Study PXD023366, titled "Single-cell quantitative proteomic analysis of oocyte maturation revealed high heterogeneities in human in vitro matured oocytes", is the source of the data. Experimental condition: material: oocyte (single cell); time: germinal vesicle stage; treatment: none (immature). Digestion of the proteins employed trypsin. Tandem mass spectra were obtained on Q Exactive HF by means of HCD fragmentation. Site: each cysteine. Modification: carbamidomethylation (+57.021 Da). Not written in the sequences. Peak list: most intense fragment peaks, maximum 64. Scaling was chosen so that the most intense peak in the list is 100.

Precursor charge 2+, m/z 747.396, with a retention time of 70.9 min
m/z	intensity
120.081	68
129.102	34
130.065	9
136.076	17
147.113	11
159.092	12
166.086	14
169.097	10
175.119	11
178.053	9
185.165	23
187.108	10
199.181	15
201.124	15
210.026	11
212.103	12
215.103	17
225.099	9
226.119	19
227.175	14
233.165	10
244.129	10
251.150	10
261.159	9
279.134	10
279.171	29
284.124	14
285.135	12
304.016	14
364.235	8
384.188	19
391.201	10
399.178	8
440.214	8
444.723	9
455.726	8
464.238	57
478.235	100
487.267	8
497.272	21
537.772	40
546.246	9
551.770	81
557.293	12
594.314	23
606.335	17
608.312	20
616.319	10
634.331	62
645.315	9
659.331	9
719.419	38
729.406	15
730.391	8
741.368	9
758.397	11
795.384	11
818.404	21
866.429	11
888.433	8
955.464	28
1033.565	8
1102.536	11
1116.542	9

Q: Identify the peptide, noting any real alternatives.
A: VDDKVNFHFILF - confident, 99%

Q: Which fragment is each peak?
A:
| m/z | ion |
|---|---|
| 120.081 | imm(F) |
| 166.086 | y1+ |
| 187.108 | a2+ |
| 215.103 | b2+ |
| 261.159 | y2-H2O+ |
| 279.171 | y2+ |
| 399.178 | internal-NFH |
| 440.214 | b4-H2O+ |
| 478.235 | b8++ |
| 546.246 | internal-NFHF |
| 551.770 | b9++ |
| 557.293 | b5+ |
| 608.312 | b10++ |
| 818.404 | b7+ |
| 955.464 | b8+ |
| 1102.536 | b9+ |

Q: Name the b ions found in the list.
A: b2, b5, b7, b8, b9 and b10.

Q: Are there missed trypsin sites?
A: Total missed: 1 (after K4).

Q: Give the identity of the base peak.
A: The ion b8++ gives the peak at m/z 478.235; it corresponds to the first 8 residues (VDDKVNFH), charge 2+.

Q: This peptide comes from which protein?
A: Ubiquitin carboxyl-terminal hydrolase isozyme L1 (UCHL1, P09936), residues 154 to 165.